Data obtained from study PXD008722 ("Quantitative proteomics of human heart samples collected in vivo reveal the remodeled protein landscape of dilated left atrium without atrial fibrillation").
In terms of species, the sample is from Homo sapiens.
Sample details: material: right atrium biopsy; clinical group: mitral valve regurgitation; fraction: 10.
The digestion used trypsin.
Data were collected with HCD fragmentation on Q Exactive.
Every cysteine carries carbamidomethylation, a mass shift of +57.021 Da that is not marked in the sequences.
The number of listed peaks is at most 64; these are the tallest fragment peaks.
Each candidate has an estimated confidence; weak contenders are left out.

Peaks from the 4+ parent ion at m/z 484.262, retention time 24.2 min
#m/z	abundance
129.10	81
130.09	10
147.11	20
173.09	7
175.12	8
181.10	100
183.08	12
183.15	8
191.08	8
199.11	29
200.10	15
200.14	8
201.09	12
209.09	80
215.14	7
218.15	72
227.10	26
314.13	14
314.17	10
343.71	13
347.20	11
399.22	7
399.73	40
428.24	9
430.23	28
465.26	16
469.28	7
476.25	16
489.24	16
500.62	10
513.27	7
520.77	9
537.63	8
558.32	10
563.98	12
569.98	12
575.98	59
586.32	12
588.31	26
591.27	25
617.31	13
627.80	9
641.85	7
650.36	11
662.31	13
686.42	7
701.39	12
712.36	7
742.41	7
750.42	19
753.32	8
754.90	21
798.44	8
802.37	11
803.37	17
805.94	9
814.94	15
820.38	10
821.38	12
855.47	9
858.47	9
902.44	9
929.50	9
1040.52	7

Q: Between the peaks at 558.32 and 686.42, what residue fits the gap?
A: The gap equals 128.10 and corresponds to lysine (K), which has a residue mass of 128.09.

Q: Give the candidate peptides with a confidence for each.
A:
1. (-17.03)-QPPESLKLEAGDKKPDAK - 99%

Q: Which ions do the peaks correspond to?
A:
147.11: y1
218.15: y2
430.23: y4
558.32: y5
686.42: y6
343.71: y6²⁺
858.47: y8
929.50: y9
465.26: y9²⁺
586.32: y11²⁺
650.36: y12²⁺
750.42: y14²⁺
500.62: y14³⁺
814.94: y15²⁺
575.98: y16³⁺
209.09: b2
129.10: y1-H2O
130.09: y1-NH3
200.14: y2-H2O
520.77: y10-H2O²⁺
641.85: y12-NH3²⁺
805.94: y15-H2O²⁺
191.08: b2-H2O
181.10: a2
173.09: internal EA-CO
183.08: internal EA-H2O
199.11: internal PE-CO
201.09: internal EA
227.10: internal PE
314.13: internal PES
314.17: internal LEA
469.28: internal DKKP

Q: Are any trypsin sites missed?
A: n = 2; after K7 and K13.

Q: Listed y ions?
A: y1, y2, y4, y5, y6, y8, y9, y11, y12, y14, y15 and y16.

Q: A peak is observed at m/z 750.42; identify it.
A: That's y14²⁺ at m/z 750.42, in other words the last 14 residues (SLKLEAGDKKPDAK), charge 2+.

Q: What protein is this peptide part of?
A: NADH dehydrogenase [ubiquinone] iron-sulfur protein 3, mitochondrial (NDUFS3, O75489), residues 247 to 264.